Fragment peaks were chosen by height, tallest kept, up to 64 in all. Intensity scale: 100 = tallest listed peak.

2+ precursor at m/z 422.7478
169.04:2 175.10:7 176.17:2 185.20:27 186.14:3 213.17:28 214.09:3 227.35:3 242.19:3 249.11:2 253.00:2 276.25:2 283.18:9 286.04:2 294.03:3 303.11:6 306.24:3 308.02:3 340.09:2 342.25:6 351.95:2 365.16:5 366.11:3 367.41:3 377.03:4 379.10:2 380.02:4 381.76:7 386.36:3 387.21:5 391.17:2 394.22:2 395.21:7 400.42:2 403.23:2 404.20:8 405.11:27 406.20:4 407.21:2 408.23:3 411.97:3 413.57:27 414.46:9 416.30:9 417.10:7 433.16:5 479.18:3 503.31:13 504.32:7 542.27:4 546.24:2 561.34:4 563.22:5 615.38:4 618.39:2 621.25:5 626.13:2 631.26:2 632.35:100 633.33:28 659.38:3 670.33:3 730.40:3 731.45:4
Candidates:
  LVESLQR 99%
Mods: none
Molecular formula: C36H65N11O12
Calculated monoisotopic mass: 843.4814 Da
Precursor error: -0.4 ppm
Explained intensity: 56%
Backbone bonds with an ion: 6 of 6
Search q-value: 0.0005
From protein: Ribosomal large subunit pseudouridine synthase D (rluD, Q8X9F0)
Residues: 158-164
Taxon: Escherichia coli
Measured neutral mass: 843.481 Da
Order not fixed by the main ion series: none
What each peak is: 175.10 y1; 303.11 y2; 416.30 y3; 503.31 y4; 632.35 y5; 731.45 y6; 213.17 b2; 342.25 b3; 542.27 b5; 670.33 b6; 185.20 a2; 413.57 p-H2O++; 633.33 y5 13C

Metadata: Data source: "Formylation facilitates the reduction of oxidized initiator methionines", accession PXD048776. The sample analysed here came from Escherichia coli. Proteolysis was carried out with trypsin. Precursors were fragmented using CID. The fragment scans are low resolution (about ±0.5 m/z).